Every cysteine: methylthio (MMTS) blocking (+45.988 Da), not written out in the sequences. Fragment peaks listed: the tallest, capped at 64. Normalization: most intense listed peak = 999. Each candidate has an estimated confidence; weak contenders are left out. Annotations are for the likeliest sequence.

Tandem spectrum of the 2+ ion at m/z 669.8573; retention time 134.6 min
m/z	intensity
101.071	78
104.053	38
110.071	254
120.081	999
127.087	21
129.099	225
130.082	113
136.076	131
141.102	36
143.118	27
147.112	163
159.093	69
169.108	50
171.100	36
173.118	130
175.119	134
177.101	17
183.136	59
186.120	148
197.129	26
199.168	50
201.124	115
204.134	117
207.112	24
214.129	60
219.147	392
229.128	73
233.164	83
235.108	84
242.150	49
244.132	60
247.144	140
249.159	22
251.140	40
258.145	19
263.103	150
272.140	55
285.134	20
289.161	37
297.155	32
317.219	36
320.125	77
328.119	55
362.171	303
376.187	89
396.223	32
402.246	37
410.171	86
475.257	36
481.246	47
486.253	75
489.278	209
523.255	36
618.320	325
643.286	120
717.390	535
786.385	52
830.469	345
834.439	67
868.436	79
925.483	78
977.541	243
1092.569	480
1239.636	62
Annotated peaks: y(1) (175.119) | y(2) (289.161) | y(3) (402.246) | y(4) (489.278) | y(5) (618.320) | y(6) (717.390) | y(7) (830.469) | y(8) (977.541) | y(9) (1092.569) | y(10) (1239.636) | b(2) (247.144) | b(3) (362.171) | a(2) (219.147) | int SI (201.124) | int FD-CO (235.108) | int FD (263.103) | int DFL (376.187) | int FDF (410.171) | int DFLV (475.257) | int FDFL (523.255) | imm. F (120.081)
Hits: {"VFDFLVESINR": "99%"}
Formula: C62H95N15O18
Monoisotopic mass: 1337.6980 Da
Precursor mass error: +1.6 ppm
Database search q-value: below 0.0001

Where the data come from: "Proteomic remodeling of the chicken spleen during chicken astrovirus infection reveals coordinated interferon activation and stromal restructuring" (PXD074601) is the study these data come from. organism=Gallus gallus. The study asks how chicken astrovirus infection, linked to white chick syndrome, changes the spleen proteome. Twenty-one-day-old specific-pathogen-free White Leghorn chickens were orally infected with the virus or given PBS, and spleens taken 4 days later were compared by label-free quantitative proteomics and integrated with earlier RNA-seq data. Sample conditions: strain: specific-pathogen-free White Leghorn; material: spleen; time: 4 days post-infection. Digestion enzyme: trypsin. The peptides were measured on Q Exactive.